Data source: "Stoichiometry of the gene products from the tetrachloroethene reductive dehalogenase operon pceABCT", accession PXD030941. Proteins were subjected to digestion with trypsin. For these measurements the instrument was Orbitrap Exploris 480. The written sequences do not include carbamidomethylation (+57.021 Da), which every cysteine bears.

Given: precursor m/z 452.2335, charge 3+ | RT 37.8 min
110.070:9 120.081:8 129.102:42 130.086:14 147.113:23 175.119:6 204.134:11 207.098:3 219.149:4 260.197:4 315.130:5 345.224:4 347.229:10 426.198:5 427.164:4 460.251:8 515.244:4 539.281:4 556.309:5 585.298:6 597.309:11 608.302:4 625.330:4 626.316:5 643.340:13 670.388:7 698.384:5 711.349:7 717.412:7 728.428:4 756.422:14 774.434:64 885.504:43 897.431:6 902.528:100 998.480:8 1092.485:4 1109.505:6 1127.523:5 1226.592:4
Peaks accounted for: y1 = 175.12 | y3 = 345.22 | y4 = 460.25 | y5 = 597.31 | y6 = 711.35 | y7 = 897.43 | y8 = 998.48 | y9 = 1127.52 | y10 = 1226.59 | y9-H2O = 1109.51 | imm(H) = 110.07
Rank 1: KVETWNHDVAR
Est. probability: 90%
Calculated mass: 1353.6789 Da | Error: -0.2 ppm | Backbone bonds with an ion: 9 of 10 | Neutral mass: 1353.679 Da | Peptide ends: one end was not made by the enzyme | Order not fixed by the main ion series: V9-A10